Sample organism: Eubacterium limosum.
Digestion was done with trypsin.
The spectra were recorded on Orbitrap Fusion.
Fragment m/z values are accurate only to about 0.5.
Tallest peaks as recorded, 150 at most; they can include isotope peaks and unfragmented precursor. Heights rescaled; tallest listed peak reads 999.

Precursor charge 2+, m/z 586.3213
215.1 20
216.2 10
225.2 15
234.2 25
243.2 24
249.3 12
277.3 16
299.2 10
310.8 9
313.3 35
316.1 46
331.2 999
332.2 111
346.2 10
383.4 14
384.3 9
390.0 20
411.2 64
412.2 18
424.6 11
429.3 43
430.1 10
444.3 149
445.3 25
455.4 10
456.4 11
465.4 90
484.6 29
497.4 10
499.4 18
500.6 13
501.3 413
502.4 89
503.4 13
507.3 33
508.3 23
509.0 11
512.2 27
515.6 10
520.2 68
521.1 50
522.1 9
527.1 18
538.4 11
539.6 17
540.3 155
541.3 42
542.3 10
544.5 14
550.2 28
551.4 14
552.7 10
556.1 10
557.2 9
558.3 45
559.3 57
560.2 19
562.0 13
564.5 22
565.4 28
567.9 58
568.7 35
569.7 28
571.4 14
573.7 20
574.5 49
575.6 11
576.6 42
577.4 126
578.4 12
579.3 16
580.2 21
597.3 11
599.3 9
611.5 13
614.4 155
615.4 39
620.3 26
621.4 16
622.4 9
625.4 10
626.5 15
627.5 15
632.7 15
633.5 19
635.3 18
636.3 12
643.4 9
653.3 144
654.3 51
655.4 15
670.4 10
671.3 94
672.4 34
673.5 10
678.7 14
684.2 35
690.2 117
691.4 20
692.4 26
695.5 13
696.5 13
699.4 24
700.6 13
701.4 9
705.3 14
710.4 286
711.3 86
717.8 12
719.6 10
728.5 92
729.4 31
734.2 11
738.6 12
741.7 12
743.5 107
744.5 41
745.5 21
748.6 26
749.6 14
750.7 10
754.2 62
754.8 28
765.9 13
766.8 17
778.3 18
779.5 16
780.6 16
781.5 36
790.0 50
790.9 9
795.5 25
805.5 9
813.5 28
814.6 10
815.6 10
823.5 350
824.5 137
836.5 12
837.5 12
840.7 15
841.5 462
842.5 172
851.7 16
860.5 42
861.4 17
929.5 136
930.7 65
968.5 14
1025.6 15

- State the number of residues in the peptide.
  Length: 10 residues.

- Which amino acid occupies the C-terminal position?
  K (lysine).

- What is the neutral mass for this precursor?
  Evaluating 2 × (m/z − 1.00728) gives 1170.628 Da.

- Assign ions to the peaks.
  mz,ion
331.2,y3
841.5,b7
501.3,y5
823.5,b7-H2O
710.4,b6-H2O
842.5,b7 isotope
614.4,y6
540.3,b4-H2O
444.3,y4
653.3,b5-H2O
824.5,b7-H2O isotope
929.5,y8
577.4,precursor-H2O 2+
743.5,y7
671.3,b5
728.5,b6
465.4,y8 2+
502.4,y5 isotope
711.3,b6-H2O isotope
930.7,y8 isotope
411.2,b3-H2O
654.3,b5-H2O isotope
558.3,b4
429.3,b3
744.5,y7 isotope
615.4,y6 isotope
672.4,b5 isotope
729.4,b6 isotope
234.2,y2
445.3,y4 isotope
243.2,b2
412.2,b3-H2O isotope
430.1,b3 isotope

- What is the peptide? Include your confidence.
  #1 ELWELGIPSK: confident, 99%